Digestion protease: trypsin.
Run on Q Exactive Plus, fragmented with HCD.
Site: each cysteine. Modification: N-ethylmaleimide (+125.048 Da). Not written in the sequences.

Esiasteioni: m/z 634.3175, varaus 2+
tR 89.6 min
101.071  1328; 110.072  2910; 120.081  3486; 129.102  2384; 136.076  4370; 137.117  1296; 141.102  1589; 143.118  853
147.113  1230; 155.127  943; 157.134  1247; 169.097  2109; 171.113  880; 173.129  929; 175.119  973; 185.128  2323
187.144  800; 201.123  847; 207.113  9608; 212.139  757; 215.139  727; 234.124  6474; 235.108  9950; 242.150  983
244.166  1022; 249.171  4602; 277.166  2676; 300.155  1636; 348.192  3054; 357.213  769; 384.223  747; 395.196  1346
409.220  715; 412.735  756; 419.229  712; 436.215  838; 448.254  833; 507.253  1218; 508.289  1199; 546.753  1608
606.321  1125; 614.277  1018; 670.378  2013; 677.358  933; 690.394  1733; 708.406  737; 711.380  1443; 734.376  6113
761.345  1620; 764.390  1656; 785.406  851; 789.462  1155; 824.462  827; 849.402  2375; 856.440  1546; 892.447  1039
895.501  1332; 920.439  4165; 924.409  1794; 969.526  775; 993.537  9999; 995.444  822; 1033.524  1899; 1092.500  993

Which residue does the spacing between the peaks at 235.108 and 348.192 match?
Taking the difference yields 113.084, in agreement with leucine or isoleucine (L/I), residue mass 113.084.

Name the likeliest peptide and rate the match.
SFIADPLQ(deam)TM(ox)K
Match confidence: fairly confident

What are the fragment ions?
immonium F 120.08, y1-H2O 129.10, y1 147.11, a2 207.11, b2 235.11, internal IAD 300.16, b3 348.19, y3 395.20, b4 419.23, y6-CH4SO 670.38, y6 734.38, y7-CH4SO 785.41, y7 849.40, y8-CH4SO 856.44, y8 920.44, y9-CH4SO 969.53, y9 1033.52

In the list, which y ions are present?
y1, y3, y6, y7, y8 and y9.

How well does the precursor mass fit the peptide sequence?
Computed m/z 634.3156, giving +3.0 ppm error.

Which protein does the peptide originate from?
RE66761p (Tom70, Q8MT29), residues 239 to 249.